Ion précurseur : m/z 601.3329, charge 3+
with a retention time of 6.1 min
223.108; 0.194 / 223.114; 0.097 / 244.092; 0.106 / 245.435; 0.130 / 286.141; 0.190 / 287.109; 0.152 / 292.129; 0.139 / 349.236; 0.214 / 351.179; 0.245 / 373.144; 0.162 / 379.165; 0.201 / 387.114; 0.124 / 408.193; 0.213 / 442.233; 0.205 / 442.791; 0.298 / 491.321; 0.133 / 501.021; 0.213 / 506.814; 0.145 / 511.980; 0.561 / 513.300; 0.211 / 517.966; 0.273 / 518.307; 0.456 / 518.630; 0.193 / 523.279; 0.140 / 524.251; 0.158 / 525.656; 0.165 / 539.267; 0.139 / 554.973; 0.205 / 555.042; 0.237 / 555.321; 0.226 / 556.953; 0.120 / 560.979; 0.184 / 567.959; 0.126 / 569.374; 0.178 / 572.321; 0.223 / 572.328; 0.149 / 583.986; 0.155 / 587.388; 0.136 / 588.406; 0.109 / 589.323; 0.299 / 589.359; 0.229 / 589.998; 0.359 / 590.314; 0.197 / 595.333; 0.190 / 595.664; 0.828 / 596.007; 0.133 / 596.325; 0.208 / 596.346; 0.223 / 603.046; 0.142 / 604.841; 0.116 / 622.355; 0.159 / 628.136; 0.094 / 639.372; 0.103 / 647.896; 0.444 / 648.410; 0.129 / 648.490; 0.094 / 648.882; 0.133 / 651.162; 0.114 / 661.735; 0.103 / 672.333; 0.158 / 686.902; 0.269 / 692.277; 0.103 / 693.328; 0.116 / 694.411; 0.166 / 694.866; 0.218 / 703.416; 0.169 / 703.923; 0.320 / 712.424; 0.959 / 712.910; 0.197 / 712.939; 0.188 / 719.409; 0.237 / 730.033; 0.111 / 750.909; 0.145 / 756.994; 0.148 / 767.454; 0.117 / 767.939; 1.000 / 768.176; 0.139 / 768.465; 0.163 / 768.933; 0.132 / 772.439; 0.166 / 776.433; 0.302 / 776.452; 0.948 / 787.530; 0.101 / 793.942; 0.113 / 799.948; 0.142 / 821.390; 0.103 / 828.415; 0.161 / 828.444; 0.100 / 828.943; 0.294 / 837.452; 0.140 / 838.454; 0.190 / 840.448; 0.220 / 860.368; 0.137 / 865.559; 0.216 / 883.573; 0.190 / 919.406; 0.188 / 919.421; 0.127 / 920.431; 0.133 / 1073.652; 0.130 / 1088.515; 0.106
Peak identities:
y_5: 587.388
y_8 +PAK: 883.573
y_9^2+ +E: 506.814
y_12^2+ +GKP: 647.896
y_13^2+ +E: 712.424
y_14^2+ +Q: 776.452
y_14^3+: 517.966
y_15^3+ +Y: 572.321
b_3 +SYQ: 379.165
b_6 +EGK: 693.328
b_8 +PE: 919.421
b_12^2+: 672.333
b_15^2+ +ALK: 828.444
y_12-NH3^2+: 639.372
y_13-H2O^2+: 703.416
y_14-H2O^2+: 767.454
y_14-NH3^2+: 767.939
a_2: 223.108
precursor-H2O^3+: 595.333
precursor-NH3^3+: 595.664
b_8 isotope: 920.431
Proposed peptide: SYQEGKPEPAKQALKK [99%]
Mods: none | Molecular formula: C80H132N22O25 | Monoisotopic mass: 1800.9734 Da | Mass error: +1.9 ppm | Backbone bonds with an ion: 10 of 15 | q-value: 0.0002 | Source protein: Succinate dehydrogenase assembly factor 4, mitochondrial (Sdhaf4, Q8BTE0) | Protein positions: 31-46

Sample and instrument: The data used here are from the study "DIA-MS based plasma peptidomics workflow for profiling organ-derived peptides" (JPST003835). The sample was taken from Mus musculus. Sample preparation did not include digestion with a protease. Instrument for these spectra: timsTOF HT.